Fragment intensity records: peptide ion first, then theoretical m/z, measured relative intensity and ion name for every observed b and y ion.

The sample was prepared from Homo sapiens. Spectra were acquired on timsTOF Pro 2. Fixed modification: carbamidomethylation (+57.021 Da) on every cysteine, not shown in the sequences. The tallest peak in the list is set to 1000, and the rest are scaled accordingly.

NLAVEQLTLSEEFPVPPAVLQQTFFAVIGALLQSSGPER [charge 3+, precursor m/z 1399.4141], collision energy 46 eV
401.214	185 y3
458.236	704 y4
545.268	500 y5
632.300	185 y6
760.358	833 y7
768.425	185 b7
869.473	889 b8
873.442	907 y8
982.557	741 b9
986.527	389 y9
1057.564	685 y10
1114.585	278 y11
1227.669	185 y12
1263.689	1000 y24 2+
1327.674	185 b12
1361.750	185 y26 2+
1499.805	241 y28 2+
1670.864	241 b15

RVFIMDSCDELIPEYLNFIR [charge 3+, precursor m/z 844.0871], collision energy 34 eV
288.203	108 y2
403.245	187 b3
435.271	154 y3
505.233	103 b8 2+
516.329	138 b4
526.282	984 y8 2+
549.314	244 y4
562.747	285 b9 2+
582.824	138 y9 2+
627.268	439 b10 2+
647.370	117 b5
662.398	70 y5
683.810	244 b11 2+
740.352	203 b12 2+
761.401	33 y12 2+
762.397	111 b6
825.462	35 y6
849.429	130 b7
954.504	203 y7
1009.459	157 b8
1051.557	1000 y8
1124.486	133 b9
1164.641	165 y9
1253.529	195 b10
1277.725	27 y10
1366.613	266 b11
1479.697	125 b12

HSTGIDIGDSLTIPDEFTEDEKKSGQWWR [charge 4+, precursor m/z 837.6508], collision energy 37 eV
492.225	742 b10 2+
547.278	636 y3
599.291	667 b12 2+
611.278	1000 b6
655.833	303 b13 2+
724.362	561 b7
896.411	500 b9
983.443	348 b10
1019.469	985 y16 2+
1096.527	182 b11
1126.535	455 y18 2+
1308.619	318 b24 2+
1549.739	606 y12

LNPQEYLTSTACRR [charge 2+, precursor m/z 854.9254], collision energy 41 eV
228.134	1000 b2
582.288	490 b5
750.368	415 y6
851.415	377 y7
1127.563	208 y9
1256.605	490 y10